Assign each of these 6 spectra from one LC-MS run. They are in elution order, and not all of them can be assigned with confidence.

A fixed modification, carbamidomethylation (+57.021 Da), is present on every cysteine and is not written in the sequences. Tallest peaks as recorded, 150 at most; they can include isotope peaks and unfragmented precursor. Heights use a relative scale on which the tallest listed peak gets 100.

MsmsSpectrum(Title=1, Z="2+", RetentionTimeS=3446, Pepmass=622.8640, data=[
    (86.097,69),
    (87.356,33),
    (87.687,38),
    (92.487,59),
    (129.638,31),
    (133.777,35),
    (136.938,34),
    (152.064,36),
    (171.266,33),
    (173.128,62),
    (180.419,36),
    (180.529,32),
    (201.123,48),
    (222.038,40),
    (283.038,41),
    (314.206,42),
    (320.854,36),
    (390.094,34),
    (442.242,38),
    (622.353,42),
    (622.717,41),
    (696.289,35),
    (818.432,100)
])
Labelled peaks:
818.432  y9
201.123  b2 +TV
314.206  b3 +L
173.128  a2
86.097  L/I immonium
Peptide call: TVLITGANTGIGK (low, 55%) or TVIITGANTGIGK (very low, 5%)
Leucine and isoleucine cannot be told apart here.

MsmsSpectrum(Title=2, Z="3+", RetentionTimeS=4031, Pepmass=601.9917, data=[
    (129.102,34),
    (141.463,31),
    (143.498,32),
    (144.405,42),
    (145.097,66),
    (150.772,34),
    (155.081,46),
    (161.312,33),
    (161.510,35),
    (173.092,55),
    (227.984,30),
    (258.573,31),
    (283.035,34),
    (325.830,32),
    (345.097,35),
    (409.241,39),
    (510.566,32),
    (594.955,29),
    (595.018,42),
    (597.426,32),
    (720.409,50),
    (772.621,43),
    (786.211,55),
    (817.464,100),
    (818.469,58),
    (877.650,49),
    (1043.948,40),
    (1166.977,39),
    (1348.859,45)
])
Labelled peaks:
720.409  y6
817.464  y7 +P
409.241  y7^2
173.092  b2 +TA
155.081  b2-H2O
145.097  a2
818.469  y7+i
Peptide call: TATDLATAELPPTHPIR (low, 60%)

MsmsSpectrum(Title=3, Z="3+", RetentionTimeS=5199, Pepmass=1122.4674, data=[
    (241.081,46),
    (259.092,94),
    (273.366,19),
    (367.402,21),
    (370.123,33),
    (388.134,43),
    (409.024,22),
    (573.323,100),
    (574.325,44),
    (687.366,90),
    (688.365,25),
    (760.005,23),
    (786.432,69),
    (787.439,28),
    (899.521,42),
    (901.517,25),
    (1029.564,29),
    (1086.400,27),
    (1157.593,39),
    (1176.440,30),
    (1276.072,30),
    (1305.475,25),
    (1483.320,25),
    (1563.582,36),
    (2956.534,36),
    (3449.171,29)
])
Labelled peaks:
573.323  y5
687.366  y6 +N
786.432  y7 +V
899.521  y8 +I
1157.593  y10 +EE
1176.440  b9
1305.475  b10 +E
1563.582  b12 +EE
241.081  b2-NH3
259.092  internal-EE
370.123  internal-EEE-H2O
388.134  internal-EEE
574.325  y5+i
688.365  y6+i
787.439  y7+i
Peptide call: QERMEDEEEEEEEEEEEEEIVNPTEVK (fairly high, 90%)

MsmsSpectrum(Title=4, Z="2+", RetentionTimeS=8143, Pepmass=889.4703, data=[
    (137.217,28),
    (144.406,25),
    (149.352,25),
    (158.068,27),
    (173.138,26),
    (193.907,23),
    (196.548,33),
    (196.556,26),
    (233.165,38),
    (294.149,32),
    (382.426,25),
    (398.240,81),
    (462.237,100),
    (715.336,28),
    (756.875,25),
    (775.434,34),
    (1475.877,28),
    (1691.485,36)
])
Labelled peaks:
294.149  y2 +M(+15.99)K
462.237  y4 +PA
775.434  y7 +ISL
398.240  y4-CH4SO
233.165  a2
Peptide call: IFNTNNLWISLPAM(+15.99)K (low, 60%)

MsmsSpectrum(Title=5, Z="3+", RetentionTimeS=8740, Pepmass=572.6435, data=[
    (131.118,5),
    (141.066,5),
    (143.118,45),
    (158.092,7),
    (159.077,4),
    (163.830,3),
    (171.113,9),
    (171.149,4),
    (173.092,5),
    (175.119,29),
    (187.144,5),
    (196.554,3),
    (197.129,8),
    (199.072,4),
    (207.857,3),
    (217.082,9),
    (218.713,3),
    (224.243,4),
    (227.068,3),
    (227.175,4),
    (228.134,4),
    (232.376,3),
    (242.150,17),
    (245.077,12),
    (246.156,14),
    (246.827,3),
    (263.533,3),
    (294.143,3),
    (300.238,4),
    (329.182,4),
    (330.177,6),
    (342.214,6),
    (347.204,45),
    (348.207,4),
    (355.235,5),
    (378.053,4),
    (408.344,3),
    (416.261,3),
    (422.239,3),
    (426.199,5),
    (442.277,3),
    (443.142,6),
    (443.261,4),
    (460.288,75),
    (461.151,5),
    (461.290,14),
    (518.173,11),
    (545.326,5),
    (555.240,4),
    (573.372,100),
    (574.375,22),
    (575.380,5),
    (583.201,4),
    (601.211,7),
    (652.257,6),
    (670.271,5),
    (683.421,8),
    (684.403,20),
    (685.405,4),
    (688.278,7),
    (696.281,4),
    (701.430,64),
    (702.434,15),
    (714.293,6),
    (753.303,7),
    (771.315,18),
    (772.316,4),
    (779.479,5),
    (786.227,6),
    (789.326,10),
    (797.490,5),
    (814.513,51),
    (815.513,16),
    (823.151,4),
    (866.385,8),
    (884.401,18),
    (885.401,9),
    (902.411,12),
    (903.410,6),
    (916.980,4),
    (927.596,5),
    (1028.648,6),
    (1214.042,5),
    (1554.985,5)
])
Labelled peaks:
175.119  y1 +R
246.156  y2 +A
347.204  y3 +T
460.288  y4 +L
701.430  y6 +QL
814.513  y7 +L
927.596  y8 +I
1028.648  y9 +T
171.113  b2 +GL
228.134  b3 +G
329.182  b4 +T
688.278  b7 +DED
789.326  b8 +T
902.411  b9 +I
158.092  y1-NH3
330.177  y3-NH3
442.277  y4-H2O
443.261  y4-NH3
683.421  y6-H2O
684.403  y6-NH3
342.214  y6-H2O^2
797.490  y7-NH3
426.199  b5-H2O
555.240  b6-H2O
670.271  b7-H2O
771.315  b8-H2O
884.401  b9-H2O
143.118  a2
141.066  internal-GT-H2O
159.077  internal-GT
173.092  internal-TA
199.072  internal-TD-H2O
217.082  internal-TD
227.068  internal-DE-H2O
227.175  internal-IL
242.150  internal-LQ
245.077  internal-DE
355.235  internal-ILQ
461.151  internal-TDED
348.207  y3+i
461.290  y4+i
685.405  y6-NH3+i
702.434  y6+i
772.316  b8-H2O+i
815.513  y7+i
885.401  b9-H2O+i
903.410  b9+i
Peptide call: GLGTDEDTILQLLTAR (high, 99%)

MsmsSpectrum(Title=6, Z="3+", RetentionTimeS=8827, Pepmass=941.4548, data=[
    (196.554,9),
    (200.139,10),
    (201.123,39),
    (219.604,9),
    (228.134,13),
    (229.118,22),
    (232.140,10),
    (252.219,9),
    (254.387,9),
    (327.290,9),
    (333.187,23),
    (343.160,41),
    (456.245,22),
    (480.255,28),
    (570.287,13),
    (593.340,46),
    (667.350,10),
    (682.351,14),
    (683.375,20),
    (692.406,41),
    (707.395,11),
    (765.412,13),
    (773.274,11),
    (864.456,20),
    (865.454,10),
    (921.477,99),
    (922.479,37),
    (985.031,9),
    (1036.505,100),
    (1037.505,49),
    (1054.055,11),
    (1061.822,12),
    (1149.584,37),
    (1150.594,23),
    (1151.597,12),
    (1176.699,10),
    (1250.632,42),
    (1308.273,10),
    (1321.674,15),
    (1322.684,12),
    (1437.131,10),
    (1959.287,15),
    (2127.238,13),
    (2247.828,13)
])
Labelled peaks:
232.140  y2 +GR
333.187  y3 +T
480.255  y4 +F
593.340  y5 +L
692.406  y6 +V
864.456  y8 +GD
921.477  y9 +G
1036.505  y10 +D
1149.584  y11 +L
1250.632  y12 +T
1321.674  y13 +A
229.118  b2 +DL
343.160  b3 +N
456.245  b4 +L
570.287  b5 +N
683.375  b6 +L
765.412  b7-NH3
201.123  a2
200.139  internal-LN-CO
228.134  internal-LN
865.454  y8+i
922.479  y9+i
1037.505  y10+i
1150.594  y11+i
1151.597  y11+2i
1322.684  y13+i
Peptide call: DLNLNLVEMTDENATLDGGDVLFTGR (high, 99%)

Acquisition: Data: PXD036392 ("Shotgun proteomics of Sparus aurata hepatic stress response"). Source species: Sparus aurata. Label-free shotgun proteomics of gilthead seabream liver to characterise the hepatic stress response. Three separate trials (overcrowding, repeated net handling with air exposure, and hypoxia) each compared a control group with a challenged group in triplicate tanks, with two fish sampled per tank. Recorded for this sample: material: liver; trial: hypoxia; time: 48 h. Protease: trypsin. Tandem mass spectra were obtained on Q Exactive.